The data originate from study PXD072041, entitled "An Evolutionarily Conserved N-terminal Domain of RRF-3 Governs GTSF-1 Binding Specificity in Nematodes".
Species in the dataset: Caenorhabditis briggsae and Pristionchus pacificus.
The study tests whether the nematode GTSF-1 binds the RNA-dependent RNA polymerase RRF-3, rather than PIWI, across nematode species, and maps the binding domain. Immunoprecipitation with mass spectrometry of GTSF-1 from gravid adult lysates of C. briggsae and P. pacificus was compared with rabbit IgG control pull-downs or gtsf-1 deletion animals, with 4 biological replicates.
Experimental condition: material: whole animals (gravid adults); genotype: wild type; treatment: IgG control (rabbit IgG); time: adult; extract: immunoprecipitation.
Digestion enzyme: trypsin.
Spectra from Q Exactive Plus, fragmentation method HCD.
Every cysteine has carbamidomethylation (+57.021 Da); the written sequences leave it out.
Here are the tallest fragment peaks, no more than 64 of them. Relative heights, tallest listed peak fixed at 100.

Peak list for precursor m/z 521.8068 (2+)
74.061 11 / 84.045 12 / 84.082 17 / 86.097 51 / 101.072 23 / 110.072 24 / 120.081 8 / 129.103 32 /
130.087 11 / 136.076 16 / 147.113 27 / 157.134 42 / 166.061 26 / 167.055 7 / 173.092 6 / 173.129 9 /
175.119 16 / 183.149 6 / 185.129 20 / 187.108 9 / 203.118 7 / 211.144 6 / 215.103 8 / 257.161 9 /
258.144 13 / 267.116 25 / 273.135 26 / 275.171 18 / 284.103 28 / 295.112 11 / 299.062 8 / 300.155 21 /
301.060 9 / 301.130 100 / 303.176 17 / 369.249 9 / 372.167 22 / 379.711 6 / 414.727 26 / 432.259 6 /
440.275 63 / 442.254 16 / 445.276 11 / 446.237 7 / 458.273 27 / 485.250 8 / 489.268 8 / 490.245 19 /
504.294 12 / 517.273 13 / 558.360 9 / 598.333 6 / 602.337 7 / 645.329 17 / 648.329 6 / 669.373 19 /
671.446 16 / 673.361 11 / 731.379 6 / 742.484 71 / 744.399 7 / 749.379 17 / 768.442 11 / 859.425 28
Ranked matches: {"YHALLAVQK": "firm"}
Modified residues: none | Calculated mass: 1041.5971 Da | Precursor error: +1.9 ppm | Matched intensity: 59% | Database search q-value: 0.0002 | Stretches of unproven order: none
Ions assigned:
y1	147.11
y2	275.17
y4	445.28
y5	558.36
y6	671.45
y7	742.48
y8++	440.28
b2	301.13
b3	372.17
b4	485.25
b5	598.33
b6	669.37
b7	768.44
y1-H2O	129.10
y1-NH3	130.09
y2-H2O	257.16
y2-NH3	258.14
a2	273.14
int(AL-CO)	157.13
int(AL)	185.13
int(ALLA)	369.25
imm. Q-NH3	84.05
imm. K-NH3	84.08
imm. L/I	86.10
imm. Q	101.07
imm. H	110.07
imm. Y	136.08